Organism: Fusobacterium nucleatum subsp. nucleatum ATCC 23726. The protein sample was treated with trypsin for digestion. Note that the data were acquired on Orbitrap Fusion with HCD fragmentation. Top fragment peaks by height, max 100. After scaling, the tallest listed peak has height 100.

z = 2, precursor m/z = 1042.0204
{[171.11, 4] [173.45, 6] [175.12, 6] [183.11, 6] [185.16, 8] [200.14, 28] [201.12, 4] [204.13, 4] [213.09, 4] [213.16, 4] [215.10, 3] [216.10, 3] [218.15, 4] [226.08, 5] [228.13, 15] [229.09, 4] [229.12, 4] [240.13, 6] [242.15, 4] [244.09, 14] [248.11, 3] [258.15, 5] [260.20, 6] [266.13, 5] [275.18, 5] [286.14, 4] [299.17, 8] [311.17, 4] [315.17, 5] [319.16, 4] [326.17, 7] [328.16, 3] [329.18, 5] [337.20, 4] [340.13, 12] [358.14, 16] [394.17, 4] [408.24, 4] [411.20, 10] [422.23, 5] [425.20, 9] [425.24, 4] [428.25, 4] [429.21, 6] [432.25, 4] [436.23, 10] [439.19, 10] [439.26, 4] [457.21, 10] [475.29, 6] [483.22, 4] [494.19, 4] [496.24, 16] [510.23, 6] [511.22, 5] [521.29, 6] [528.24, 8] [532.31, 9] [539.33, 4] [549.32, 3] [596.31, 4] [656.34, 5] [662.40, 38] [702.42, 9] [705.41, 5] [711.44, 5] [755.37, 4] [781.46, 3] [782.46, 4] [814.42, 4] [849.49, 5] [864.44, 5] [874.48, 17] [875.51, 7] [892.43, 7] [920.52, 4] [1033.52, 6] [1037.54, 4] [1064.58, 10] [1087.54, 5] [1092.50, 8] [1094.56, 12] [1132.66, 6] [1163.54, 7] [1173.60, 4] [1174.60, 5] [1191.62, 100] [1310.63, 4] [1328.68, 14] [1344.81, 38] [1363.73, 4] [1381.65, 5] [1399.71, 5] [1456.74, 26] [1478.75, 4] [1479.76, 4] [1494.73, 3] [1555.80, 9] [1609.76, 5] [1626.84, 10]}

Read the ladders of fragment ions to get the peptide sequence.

At charge 2+, a precursor m/z of 1042.0204 gives a neutral mass of 2082.026 Da.

y ladder from the C-terminus, baseline water + proton = 19.018:
y1 175.12: +156.10 = R
y? 436.23: +261.11 = a gap (could be F + N, in either order)
y? 549.32: +113.09 = L/I
y? 662.40: +113.08 = L/I
y? 874.48: +212.08 = a gap (could be D + P, in either order)
y? 1037.54: +163.06 = Y
y? 1094.56: +57.02 = G
y? 1191.62: +97.06 = P
y? 1328.68: +137.06 = H
y? 1399.71: +71.03 = A
y? 1456.74: +57.03 = G
y? 1555.80: +99.06 = V
y? 1626.84: +71.04 = A
Subtract the last y ion from the whole peptide (MH+): 456.19 = a stretch of undetermined residues

b fragments, read from the N-terminus, starting with one proton (1.007):
b2 244.09: +243.08 = a gap (could be D + Q, or E + N, or G + W, in either order)
b3 358.14: +114.05 = N
b4 457.21: +99.07 = V
b5 528.24: +71.03 = A
b? 755.37: +227.13 = a gap (could be A + R, or L/I + N, or Q + V, in either order)
b? 892.43: +137.06 = H

What the steps support is (243.08 Da)NVAVGAHPGY(212.08 Da)LL(261.11 Da)R; they leave the rest open. L is written for L/I.

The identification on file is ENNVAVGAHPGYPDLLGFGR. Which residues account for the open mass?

- EN: calculated 243.086, observed 243.08
- PD: calculated 212.080, observed 212.08
- GFG: calculated 261.111, observed 261.11
The whole peptide comes to 2082.028 Da, against 2082.026 measured.

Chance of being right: 99%
Interpreted peaks: {"y11+": 1191.62, "y6+": 662.40, "y14+": 1456.74, "y8+": 874.48, "b3+": 358.14, "internal AVG": 228.13, "y12+": 1328.68, "b2+": 244.09, "b3-H2O+": 340.13, "y10+": 1094.56, "y16+": 1626.84, "b4+": 457.21, "b4-H2O+": 439.19, "y4+": 436.23, "y15+": 1555.80, "b5+": 528.24, "internal AVGA": 299.17, "b9+": 892.43, "internal PDL": 326.17, "precursor-NH3++": 1033.52, "y1+": 175.12, "b5-H2O+": 510.23, "a4+": 429.21, "b2-H2O+": 226.08, "y13+": 1399.71, "b5-NH3+": 511.22, "internal GAH": 266.13, "a9+": 864.44, "y11-NH3+": 1174.60, "y9+": 1037.54, "internal NN": 229.09, "internal VA": 171.11, "y11++": 596.31, "internal PD": 213.09, "internal PDLL": 439.26, "internal DL": 229.12, "internal DL-CO": 201.12, "b8+": 755.37, "y11-H2O+": 1173.60, "y5+": 549.32, "internal NNV": 328.16, "a2+": 216.10}
Another precursor seems to contribute: YGITREEQDAFALDSQLK, 2+, precursor 1042.52. Ions: y2+ 260.20, y4+ 475.29, b9+ 1092.50, b10+ 1163.54, b12+ 1381.65, b13+ 1494.73, b14+ 1609.76